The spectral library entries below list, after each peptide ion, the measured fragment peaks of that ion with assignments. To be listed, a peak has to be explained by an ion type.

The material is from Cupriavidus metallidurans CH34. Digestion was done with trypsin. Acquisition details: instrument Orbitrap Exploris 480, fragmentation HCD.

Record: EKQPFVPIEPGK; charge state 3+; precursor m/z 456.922
1) (147.113, 20) "y1"
2) (155.082, 7) "int. PG"
3) (183.149, 36) "int. PI-CO"
4) (186.124, 10) "y2-H2O"
5) (187.108, 14) "y2-NH3"
6) (204.134, 31) "y2"
7) (211.144, 27) "int. PI"
8) (217.134, 10) "int. PF-CO"
9) (240.133, 35) "b2-H2O"
10) (245.129, 12) "int. PF"
11) (283.178, 7) "y3-H2O"
12) (301.187, 100) "y3"
13) (320.686, 21) "y6++"
14) (340.189, 18) "int. PIE"
15) (368.194, 15) "b3-H2O"
16) (386.202, 14) "b3"
17) (412.217, 34) "y4-H2O"
18) (430.232, 12) "y4"
19) (465.244, 10) "b4-H2O"
20) (612.317, 9) "b5-H2O"
21) (640.367, 35) "y6"
Estimated confidence: 0.99

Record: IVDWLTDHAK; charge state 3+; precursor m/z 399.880
1) (129.102, 72) "y1-H2O"
2) (130.086, 28) "y1-NH3"
3) (147.113, 47) "y1"
4) (159.092, 23) "imm. W"
5) (185.164, 17) "a2"
6) (200.140, 11) "y2-H2O"
7) (201.123, 8) "y2-NH3"
8) (218.150, 100) "y2"
9) (328.187, 10) "b3"
10) (355.209, 10) "y3"
11) (684.367, 16) "y6"
Estimated confidence: 0.99

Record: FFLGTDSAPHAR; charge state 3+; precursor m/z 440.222
1) (175.119, 76) "y1"
2) (240.636, 22) "y4++"
3) (267.148, 86) "a2"
4) (295.142, 19) "b2"
5) (463.249, 28) "y4-NH3"
6) (480.268, 100) "y4"
7) (551.305, 28) "y5"
8) (638.338, 64) "y6"
9) (753.361, 31) "y7"
10) (911.425, 55) "y9"
Estimated confidence: 0.99

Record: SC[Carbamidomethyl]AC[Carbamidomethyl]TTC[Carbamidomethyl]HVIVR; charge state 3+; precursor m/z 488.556
1) (158.092, 10) "y1-NH3"
2) (175.119, 83) "y1"
3) (185.092, 10) "int. TT-H2O"
4) (203.101, 7) "int. TT"
5) (204.080, 68) "int. C[Carbamidomethyl]A-CO"
6) (209.139, 7) "int. HV-CO"
7) (220.074, 50) "a2"
8) (232.075, 62) "int. C[Carbamidomethyl]A"
9) (234.090, 20) "int. C[Carbamidomethyl]T-CO"
10) (237.135, 10) "int. HV"
11) (244.074, 10) "int. C[Carbamidomethyl]T-H2O"
12) (248.069, 85) "b2"
13) (257.162, 13) "y2-NH3"
14) (262.085, 19) "int. C[Carbamidomethyl]T"
15) (274.186, 41) "y2"
16) (298.094, 11) "int. C[Carbamidomethyl]H"
17) (301.098, 7) "b3-H2O"
18) (312.203, 21) "y5++"
19) (319.106, 16) "b3"
20) (333.123, 7) "int. AC[Carbamidomethyl]T"
21) (387.271, 86) "y3"
22) (392.108, 8) "int. C[Carbamidomethyl]AC[Carbamidomethyl]"
23) (392.218, 40) "y6++"
24) (397.163, 8) "int. C[Carbamidomethyl]HV"
25) (433.737, 12) "y7-H2O++"
26) (442.742, 28) "y7++"
27) (484.260, 20) "y8-H2O++"
28) (486.340, 93) "y4"
29) (493.267, 43) "y8++"
30) (500.190, 7) "int. TTC[Carbamidomethyl]H"
31) (564.278, 17) "y9-H2O++"
32) (564.769, 17) "y9-NH3++"
33) (573.280, 70) "y9++"
34) (600.291, 7) "y10-NH3++"
35) (606.370, 7) "y5-NH3"
36) (608.800, 46) "y10++"
37) (623.397, 100) "y5"
38) (783.428, 90) "y6"
39) (884.474, 89) "y7"
40) (967.512, 8) "y8-H2O"
41) (985.525, 97) "y8"
Estimated confidence: 0.99